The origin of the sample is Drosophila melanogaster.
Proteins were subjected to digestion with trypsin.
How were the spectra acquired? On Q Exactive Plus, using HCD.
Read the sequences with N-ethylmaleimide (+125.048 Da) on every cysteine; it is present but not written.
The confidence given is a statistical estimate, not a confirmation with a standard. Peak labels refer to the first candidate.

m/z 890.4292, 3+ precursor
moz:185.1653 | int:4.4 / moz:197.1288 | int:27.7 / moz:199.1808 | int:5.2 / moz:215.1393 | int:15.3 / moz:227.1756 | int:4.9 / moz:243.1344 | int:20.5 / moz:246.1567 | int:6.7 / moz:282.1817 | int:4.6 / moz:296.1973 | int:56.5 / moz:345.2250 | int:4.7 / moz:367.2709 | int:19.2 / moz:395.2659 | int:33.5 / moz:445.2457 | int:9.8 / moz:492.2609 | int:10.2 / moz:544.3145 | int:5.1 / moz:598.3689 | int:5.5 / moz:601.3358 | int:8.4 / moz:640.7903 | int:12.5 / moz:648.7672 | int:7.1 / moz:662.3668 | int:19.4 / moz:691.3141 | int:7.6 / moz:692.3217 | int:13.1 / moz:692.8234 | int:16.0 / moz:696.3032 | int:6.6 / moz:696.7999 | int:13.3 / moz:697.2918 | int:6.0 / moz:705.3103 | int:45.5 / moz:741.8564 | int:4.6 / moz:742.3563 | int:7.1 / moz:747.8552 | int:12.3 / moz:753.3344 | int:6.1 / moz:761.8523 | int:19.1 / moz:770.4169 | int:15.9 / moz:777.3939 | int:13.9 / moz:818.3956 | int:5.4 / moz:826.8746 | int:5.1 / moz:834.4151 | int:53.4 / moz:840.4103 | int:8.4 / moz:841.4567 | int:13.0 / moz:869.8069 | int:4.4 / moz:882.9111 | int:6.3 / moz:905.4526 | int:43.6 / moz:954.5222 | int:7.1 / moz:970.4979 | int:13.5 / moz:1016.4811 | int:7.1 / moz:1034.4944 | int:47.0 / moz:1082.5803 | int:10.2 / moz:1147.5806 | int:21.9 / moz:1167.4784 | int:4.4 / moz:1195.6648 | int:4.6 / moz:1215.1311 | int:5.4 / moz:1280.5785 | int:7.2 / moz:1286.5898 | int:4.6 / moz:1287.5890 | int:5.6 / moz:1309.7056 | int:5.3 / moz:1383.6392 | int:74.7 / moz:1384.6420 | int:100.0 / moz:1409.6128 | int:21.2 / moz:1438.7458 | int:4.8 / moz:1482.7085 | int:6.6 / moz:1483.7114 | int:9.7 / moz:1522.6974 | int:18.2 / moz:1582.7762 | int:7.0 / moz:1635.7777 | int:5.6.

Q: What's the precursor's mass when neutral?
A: First m/z − 1.00728, then × 3: 2668.266 Da.

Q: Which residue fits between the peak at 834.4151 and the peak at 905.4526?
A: Gap 71.0375: alanine (A), residue mass 71.0371.

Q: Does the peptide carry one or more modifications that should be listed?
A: Yes; oxidation on M21.

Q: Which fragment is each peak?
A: 246.1567 [y2+]; 345.2250 [y3+]; 492.2609 [y4+]; 662.3668 [y6+]; 777.3939 [y7+]; 834.4151 [y8+]; 905.4526 [y9+]; 1034.4944 [y10+]; 1147.5806 [y11+]; 243.1344 [b2+]; 1280.5785 [b11+]; 640.7903 [b11++]; 1409.6128 [b12+]; 705.3103 [b12++]; 1522.6974 [b13+]; 761.8523 [b13++]; 1635.7777 [b14+]; 818.3956 [b14++]; 882.9111 [b15++]; 598.3689 [y6-CH4SO+]; 770.4169 [y8-CH4SO+]; 841.4567 [y9-CH4SO+]; 970.4979 [y10-CH4SO+]; 1016.4811 [y10-H2O+]; 696.3032 [b12-H2O++]; 696.7999 [b12-NH3++]; 753.3344 [b13-NH3++]; 215.1393 [a2+]; 199.1808 [internal II-CO]; 227.1756 [internal II]

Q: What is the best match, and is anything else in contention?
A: IENQQGMHNLDEIIEAGDGIM(+15.99)VAR
ID confidence: firm
Other candidates: none

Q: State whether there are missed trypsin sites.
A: Count: 0.